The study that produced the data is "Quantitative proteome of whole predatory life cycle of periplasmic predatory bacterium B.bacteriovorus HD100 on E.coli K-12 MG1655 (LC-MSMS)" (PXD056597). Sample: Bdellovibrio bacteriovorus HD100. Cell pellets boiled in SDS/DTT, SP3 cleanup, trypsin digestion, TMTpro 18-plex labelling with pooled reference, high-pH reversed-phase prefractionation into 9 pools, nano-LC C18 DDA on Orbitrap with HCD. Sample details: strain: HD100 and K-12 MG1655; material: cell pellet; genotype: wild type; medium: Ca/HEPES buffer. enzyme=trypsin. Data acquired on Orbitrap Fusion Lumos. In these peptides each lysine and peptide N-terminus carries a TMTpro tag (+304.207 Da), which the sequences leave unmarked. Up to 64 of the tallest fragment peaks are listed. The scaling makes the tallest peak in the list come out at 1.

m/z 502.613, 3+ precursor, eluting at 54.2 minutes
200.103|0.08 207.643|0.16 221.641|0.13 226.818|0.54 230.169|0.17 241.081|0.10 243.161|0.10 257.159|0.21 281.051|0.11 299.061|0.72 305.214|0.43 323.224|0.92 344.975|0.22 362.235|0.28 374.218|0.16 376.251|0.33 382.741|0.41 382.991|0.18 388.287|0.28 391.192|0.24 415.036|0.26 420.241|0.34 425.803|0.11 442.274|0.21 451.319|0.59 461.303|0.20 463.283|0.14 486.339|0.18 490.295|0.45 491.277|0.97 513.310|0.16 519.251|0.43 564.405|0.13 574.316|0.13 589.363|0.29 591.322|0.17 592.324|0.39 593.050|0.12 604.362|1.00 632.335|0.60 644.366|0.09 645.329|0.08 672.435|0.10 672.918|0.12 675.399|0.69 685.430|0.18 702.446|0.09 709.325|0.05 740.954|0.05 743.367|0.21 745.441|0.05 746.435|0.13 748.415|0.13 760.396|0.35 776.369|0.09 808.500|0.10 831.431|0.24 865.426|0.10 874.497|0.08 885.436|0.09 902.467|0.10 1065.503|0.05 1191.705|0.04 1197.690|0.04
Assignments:
391.192  y3
519.251  y4
632.335  y5
760.396  y6
831.431  y7
902.467  y8
420.241  b1
491.277  b2
604.362  b3
675.399  b4
746.435  b5
874.497  b6
743.367  y6-17
885.436  y8-17
463.283  a2
305.214  cleaved tag
Plausible peptides:
* DALAAQLQSER | confident
Modifications: only the fixed ones
Calculated mass: 1504.8170 Da
Explained intensity: 38%
Cleavages seen: 8 of 10
Protein's organism: Bdellovibrio bacteriovorus